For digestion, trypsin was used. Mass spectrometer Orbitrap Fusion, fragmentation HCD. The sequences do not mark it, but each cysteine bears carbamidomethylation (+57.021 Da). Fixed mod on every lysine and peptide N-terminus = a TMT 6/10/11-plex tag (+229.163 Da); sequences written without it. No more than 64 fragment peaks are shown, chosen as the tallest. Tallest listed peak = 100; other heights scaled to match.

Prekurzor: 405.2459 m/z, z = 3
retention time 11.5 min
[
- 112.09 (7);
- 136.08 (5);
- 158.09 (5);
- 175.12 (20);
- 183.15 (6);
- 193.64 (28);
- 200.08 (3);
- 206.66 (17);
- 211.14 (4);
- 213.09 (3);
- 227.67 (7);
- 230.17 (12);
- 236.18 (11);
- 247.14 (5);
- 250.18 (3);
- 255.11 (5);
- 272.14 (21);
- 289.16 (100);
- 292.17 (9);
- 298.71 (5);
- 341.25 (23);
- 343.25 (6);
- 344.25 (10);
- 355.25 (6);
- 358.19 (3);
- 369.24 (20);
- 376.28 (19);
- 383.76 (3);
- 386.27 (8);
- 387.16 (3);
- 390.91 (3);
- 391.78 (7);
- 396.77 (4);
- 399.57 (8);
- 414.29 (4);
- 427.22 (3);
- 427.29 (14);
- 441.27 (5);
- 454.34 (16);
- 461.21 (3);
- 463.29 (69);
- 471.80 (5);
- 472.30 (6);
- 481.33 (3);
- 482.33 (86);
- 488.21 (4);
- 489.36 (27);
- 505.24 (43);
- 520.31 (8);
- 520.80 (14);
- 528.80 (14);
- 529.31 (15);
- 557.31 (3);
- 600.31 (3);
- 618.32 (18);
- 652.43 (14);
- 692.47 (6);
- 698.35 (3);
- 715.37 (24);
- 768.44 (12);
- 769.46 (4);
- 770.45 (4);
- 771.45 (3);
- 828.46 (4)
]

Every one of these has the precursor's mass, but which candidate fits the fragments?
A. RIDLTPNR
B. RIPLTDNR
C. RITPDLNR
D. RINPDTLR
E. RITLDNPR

Answer: B
Matched ions (b and y): 10 for A, 14 for B, 10 for C, 8 for D and 8 for E.

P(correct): 99%
Peak annotations: 112.09 imm. R-NH3, 158.09 y1-NH3, 175.12 y1, 183.15 IP-CO internal, 193.64 b1++, 211.14 IP internal, 230.17 tag ion, 250.18 b2++, 272.14 y2-NH3, 289.16 y2, 298.71 b3++, 355.25 b4++, 358.19 y6++, 386.27 b1, 387.16 y3-NH3, 396.77 b5-H2O++, 399.57 precursor-NH3+++, 427.22 PLTD internal, 463.29 b6++, 482.33 b2-NH3, 488.21 y4-NH3, 505.24 y4, 520.31 b7++, 600.31 y5-H2O, 618.32 y5, 692.47 b4-NH3, 698.35 y6-NH3, 715.37 y6, 828.46 y7